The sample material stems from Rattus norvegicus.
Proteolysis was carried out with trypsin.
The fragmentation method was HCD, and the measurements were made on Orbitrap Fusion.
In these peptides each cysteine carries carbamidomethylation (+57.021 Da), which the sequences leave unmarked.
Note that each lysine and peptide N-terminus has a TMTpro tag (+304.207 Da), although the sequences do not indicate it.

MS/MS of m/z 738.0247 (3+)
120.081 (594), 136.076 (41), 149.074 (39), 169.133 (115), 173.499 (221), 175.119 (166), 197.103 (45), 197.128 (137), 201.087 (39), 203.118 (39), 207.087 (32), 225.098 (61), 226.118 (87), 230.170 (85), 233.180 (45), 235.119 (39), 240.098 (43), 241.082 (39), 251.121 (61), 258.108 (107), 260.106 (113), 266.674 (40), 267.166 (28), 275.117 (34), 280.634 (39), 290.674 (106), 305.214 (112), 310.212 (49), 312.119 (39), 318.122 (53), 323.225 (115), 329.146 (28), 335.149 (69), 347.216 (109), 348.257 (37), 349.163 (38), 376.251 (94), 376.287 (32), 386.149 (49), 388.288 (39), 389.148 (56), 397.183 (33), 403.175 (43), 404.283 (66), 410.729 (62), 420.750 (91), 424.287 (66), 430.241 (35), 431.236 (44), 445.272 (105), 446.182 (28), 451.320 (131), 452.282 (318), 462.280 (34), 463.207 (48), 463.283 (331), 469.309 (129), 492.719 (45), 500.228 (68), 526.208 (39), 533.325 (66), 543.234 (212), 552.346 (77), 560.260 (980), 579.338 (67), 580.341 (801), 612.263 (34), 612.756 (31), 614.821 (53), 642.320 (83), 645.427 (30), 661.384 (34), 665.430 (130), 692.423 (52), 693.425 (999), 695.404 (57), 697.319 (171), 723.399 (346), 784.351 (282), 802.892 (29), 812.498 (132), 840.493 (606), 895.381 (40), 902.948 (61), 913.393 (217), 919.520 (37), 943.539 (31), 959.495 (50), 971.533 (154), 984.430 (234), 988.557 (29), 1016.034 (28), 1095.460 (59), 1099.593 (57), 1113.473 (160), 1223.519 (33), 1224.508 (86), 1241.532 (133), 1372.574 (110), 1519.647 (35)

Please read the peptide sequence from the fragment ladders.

The neutral mass of the precursor (m/z 738.0247, 3+) is 2211.052 Da.

y series, read from the C-terminus, starting from water plus a proton (19.018):
y1 175.119: +156.101 = R
y2 335.149: +160.030 = C(+57.02)
y3 463.207: +128.058 = Q
y4 560.260: +97.053 = P
y5 697.319: +137.059 = H
y6 784.351: +87.032 = S
y7 913.393: +129.042 = E
y8 984.430: +71.037 = A
y9 1113.473: +129.043 = E
y10 1241.532: +128.059 = Q
y11 1372.574: +131.042 = M
y12 1519.647: +147.073 = F
Going from the last y ion to the whole peptide (MH+): 692.41 = a gap (residues unknown)

The b series goes from the N-terminus, and its starting value is a proton (1.007):
b1 452.282: +451.275 = F with the terminal +304.21
b2 580.341: +128.059 = Q
b3 693.425: +113.084 = L/I
b4 840.493: +147.068 = F
b5 971.533: +131.040 = M
b6 1099.593: +128.060 = Q

Record: peptide FQLFMQEAESHPQCR, matched; mass 2211.053 Da, calculated. Note that the steps do not separate L from I.

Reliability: 99%
Peak annotations:
120.081 → immonium F
175.119 → y1
197.103 → int(SH-CO)
201.087 → int(EA)
207.087 → int(SH-H2O)
225.098 → int(SH)
226.118 → int(PQ)
235.119 → int(HP)
240.098 → int(QE-H2O)
258.108 → int(QE)
260.106 → int(MQ)
280.634 → y4^2
305.214 → whole tag
318.122 → y2-NH3
329.146 → int(QEA)
335.149 → y2
349.163 → y5^2
386.149 → int(PQC)
389.148 → int(MQE)
424.287 → a1
446.182 → y3-NH3
452.282 → b1
463.207 → y3
492.719 → y8^2
543.234 → y4-NH3
552.346 → a2
560.260 → y4
580.341 → b2
612.263 → y10-H2O^2
612.756 → y10-NH3^2
665.430 → a3
693.425 → b3
697.319 → y5
784.351 → y6
812.498 → a4
840.493 → b4
895.381 → y7-H2O
913.393 → y7
943.539 → a5
971.533 → b5
984.430 → y8
1095.460 → y9-H2O
1099.593 → b6
1113.473 → y9
1223.519 → y10-H2O
1224.508 → y10-NH3
1241.532 → y10
1372.574 → y11
1519.647 → y12